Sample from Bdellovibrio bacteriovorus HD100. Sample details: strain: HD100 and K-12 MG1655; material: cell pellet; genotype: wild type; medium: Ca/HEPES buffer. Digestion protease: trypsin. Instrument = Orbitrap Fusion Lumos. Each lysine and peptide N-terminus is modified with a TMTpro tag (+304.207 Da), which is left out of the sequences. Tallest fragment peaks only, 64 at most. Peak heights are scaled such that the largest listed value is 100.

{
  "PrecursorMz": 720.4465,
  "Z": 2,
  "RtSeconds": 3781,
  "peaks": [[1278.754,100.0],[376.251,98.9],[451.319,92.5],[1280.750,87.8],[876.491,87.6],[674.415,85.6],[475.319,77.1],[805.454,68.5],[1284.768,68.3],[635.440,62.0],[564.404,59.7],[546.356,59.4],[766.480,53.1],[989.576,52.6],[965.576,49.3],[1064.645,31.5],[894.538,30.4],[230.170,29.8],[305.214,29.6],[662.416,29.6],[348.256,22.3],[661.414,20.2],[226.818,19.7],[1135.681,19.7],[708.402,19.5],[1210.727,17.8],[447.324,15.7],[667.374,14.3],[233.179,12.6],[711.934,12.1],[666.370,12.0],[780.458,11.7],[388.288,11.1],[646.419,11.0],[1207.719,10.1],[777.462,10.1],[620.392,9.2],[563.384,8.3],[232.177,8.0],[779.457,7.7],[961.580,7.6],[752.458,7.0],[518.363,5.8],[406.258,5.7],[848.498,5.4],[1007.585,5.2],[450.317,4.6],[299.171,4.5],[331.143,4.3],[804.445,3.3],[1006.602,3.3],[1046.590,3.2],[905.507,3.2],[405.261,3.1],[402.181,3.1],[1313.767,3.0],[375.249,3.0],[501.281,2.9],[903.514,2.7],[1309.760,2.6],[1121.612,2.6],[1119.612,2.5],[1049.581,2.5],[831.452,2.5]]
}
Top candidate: AVAQMALK [very high]
Mods: only the fixed ones
Elemental formula: C52[13C]14H116N12[15N]4O16S
Error: -3.0 ppm
Residues whose order the peaks leave open: none
Peaks accounted for: int VAQ 299.171, tag ion 305.214, int AQM 331.143, a1 348.256, b1 376.251, int AQMA 402.181, a2 447.324, y1 451.319, b2 475.319, a3 518.363, b3 546.356, y2 564.404, y3 635.440, a4 646.419, b4 674.415, precursor-NH3++ 711.934, y4 766.480, a5 777.462, b5 805.454, a6 848.498, b6 876.491, y5 894.538, a7 961.580, y6 965.576, b7 989.576, y7 1064.645